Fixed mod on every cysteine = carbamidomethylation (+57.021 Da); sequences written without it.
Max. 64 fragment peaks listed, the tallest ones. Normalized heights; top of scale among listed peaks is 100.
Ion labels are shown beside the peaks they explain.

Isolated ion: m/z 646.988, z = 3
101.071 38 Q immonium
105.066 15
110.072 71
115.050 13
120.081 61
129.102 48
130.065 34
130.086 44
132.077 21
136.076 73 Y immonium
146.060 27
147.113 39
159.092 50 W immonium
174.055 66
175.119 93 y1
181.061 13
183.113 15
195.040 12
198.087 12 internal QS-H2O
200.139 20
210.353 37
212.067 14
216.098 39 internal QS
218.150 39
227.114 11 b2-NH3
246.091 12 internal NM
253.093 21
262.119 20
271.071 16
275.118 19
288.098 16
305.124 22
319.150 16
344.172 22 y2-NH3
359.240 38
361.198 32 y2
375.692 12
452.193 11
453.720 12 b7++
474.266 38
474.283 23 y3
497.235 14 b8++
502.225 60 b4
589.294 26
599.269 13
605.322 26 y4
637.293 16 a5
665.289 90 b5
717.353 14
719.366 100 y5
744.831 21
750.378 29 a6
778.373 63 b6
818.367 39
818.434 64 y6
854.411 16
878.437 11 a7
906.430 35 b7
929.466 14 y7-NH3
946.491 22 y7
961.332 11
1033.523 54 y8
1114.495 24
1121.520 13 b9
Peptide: SREEYLQSQVNMLWR, almost certain
PTMs: none; Molecular formula: C84H131N25O26S; Calculated mass: 1937.9418 Da; Share of listed intensity explained: 51%; Backbone bonds with an ion: 11 of 14; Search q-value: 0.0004; Source protein: Uncharacterized protein YcgB (ycgB, P29013); Location: 204-218; Observed mass: 1937.942 Da

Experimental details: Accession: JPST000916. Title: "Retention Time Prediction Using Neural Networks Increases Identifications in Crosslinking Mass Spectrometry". Organism of origin: Escherichia coli. Sample details: strain: K-12 BW25113; material: cell lysate (soluble high molecular weight proteome); treatment: crosslinked with disuccinimidyl suberate; extract: SEC fractions pooled, SCX and hSAX fractionation; fraction: SCX 18, hSAX 10. The digestion used trypsin. Which instrument? Q Exactive.